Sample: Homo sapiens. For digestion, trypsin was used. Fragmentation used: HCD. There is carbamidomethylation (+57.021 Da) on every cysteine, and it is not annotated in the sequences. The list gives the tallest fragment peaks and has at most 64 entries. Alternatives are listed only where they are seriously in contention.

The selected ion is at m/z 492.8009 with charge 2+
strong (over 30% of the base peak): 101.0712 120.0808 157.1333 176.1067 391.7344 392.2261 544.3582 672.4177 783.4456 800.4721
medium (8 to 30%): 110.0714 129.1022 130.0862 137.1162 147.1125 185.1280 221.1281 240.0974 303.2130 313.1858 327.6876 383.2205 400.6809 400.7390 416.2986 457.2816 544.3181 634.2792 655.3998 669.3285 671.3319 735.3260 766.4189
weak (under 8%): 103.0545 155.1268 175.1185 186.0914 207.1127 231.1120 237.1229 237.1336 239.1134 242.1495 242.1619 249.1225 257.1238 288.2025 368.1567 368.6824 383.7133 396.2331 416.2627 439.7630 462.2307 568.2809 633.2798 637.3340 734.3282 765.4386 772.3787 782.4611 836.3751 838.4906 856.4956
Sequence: ALQQQLRK (0.99)
Mass error: -0.4 ppm; Bond coverage: 7 of 7; Source protein: tRNA-dihydrouridine(47) synthase [NAD(P)(+)]-like (DUS3L, Q96G46); Residues: 213-220; Taxon: Homo sapiens; Observed mass: 983.587 Da
Assignments: {"147.11": "y1", "303.21": "y2", "416.30": "y3", "544.36": "y4", "672.42": "y5", "800.47": "y6", "400.74": "y6 2+", "457.28": "y7 2+", "185.13": "b2", "313.19": "b3", "838.49": "b7", "129.10": "y1-H2O", "130.09": "y1-NH3", "783.45": "y6-NH3", "392.23": "y6-NH3 2+", "157.13": "a2", "242.15": "int. LQ", "257.12": "int. QQ", "101.07": "immonium Q"}